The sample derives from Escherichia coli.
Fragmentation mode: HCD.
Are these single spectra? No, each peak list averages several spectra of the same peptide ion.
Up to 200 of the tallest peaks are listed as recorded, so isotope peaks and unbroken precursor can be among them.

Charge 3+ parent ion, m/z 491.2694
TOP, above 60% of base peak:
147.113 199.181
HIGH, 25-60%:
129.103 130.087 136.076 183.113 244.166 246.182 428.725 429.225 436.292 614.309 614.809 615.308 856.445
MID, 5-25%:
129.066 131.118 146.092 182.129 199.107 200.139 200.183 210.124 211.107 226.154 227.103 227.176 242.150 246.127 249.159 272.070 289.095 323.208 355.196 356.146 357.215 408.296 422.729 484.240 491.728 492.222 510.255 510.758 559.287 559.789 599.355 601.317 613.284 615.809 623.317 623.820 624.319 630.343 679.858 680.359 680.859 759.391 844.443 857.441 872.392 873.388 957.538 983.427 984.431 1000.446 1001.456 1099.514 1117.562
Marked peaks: y1-H2O+ 129.103 | y1-NH3+ 130.087 | y1+ 147.113 | internal PE-CO 199.107 | a2+ 199.181 | a2+ M+1 200.183 | internal PE 227.103 | b2+ 227.176 | internal LQ 242.150 | y2+ 246.182 | internal QC[Carbamidomethyl] 289.095 | internal PEE 356.146 | y3-H2O+ 357.215 | y7++ 422.729 | y9++ 559.287 | y9++ M+1 559.789 | y5+ 601.317 | y10-H2O++ 614.309 | y10-NH3++ 614.809 | y10-NH3++ M+1 615.308 | y10-NH3++ M+2 615.809 | y10++ 623.317 | y10++ M+1 623.820 | y10++ M+2 624.319 | y11++ 679.858 | y11++ M+1 680.359 | y11++ M+2 680.859 | y8+ 957.538 | y9+ 1117.562
Proposed peptides:
1) LLQC[Carbamidomethyl]LSRPEEVK, probability 99%
Mods: carbamidomethylation on C4
Calculated mass: 1470.7864 Da
Intensity explained: 51%
Bonds covered: 8 of 11
Residues the ladder does not order: S6-R7, P8-E10